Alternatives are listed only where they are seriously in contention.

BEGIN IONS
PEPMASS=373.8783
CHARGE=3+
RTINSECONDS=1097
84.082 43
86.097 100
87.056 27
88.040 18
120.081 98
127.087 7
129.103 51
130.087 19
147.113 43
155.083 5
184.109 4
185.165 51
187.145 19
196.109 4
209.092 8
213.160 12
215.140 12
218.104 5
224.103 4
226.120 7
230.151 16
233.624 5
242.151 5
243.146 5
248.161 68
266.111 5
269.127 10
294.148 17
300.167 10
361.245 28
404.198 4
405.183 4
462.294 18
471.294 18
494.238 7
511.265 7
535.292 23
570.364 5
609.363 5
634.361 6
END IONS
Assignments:
- 147.113: y1+ +K
- 248.161: y2+ +T
- 361.245: y3+ +I
- 462.294: y4+ +T
- 609.363: y5+ +F
- 243.146: b2+ +NK
- 300.167: b3+ +G
- 511.265: b5+ +PN
- 129.103: y1-H2O+
- 130.087: y1-NH3+
- 230.151: y2-H2O+
- 226.120: b2-NH3+
- 494.238: b5-NH3+
- 87.056: a1+
- 127.087: int GP-CO
- 155.083: int GP
- 187.145: int TI-CO
- 215.140: int TI
- 269.127: int GPN
- 84.082: imm(K-NH3)
- 86.097: imm(L/I)
- 120.081: imm(F)
Best hit: NKGPNFTITK
Estimated confidence: firm, 99%
Precursor error: +4.2 ppm | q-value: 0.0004 | Residues whose order the peaks leave open: N1-K2, P4-N5

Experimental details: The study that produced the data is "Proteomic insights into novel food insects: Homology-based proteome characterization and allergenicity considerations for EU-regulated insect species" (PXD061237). Recorded for this sample: material: dried whole insect powder. The digest was prepared with trypsin. Instrument for these spectra: Q Exactive HF.